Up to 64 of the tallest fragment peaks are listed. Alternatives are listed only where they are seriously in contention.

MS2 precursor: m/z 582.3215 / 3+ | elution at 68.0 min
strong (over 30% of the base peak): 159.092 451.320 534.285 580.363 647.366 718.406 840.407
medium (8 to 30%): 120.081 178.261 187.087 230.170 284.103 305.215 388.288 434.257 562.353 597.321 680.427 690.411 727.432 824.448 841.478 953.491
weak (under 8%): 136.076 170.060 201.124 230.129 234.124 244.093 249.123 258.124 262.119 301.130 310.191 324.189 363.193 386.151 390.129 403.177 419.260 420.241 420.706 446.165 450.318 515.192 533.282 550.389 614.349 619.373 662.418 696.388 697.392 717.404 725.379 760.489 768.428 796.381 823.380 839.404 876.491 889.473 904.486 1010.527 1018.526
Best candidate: [TMTpro]-NDIAWNFEK[TMTpro] 0.99
PTMs: a TMTpro tag on the N-terminus and a TMTpro tag on K9
Molecular formula: C68[13C]14H123N15[15N]4O22
Theoretical neutral mass: 1743.9441 Da
Bond coverage: 8 of 8
Observed mass: 1743.943 Da
Order not shown by the fragments: none
Labelled peaks: 718.406 [b(4)]; 159.092 [immonium W]; 451.320 [y(1)]; 534.285 [b(2)]; 647.366 [b(3)]; 580.363 [y(2)]; 727.432 [y(3)]; 120.081 [immonium F]; 841.478 [y(4)]; 562.353 [y(2)-H2O]; 824.448 [y(4)-NH3]; 690.411 [a(4)]; 305.215 [whole tag]; 234.124 [NF-CO internal]; 301.130 [WN internal]; 904.486 [b(5)]; 1018.526 [b(6)]; 419.260 [b(1)]; 258.124 [AW internal]; 619.373 [a(3)]; 876.491 [a(5)]; 230.129 [AW-CO internal]; 262.119 [NF internal]; 1010.527 [y(5)-NH3]

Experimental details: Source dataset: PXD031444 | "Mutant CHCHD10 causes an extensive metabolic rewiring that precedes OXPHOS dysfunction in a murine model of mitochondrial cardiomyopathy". Organism(s): Mus musculus. Recorded for this sample: material: heart. The enzyme used for digestion was trypsin. The mass spectrometer used was Orbitrap Fusion Lumos, with HCD as the fragmentation method.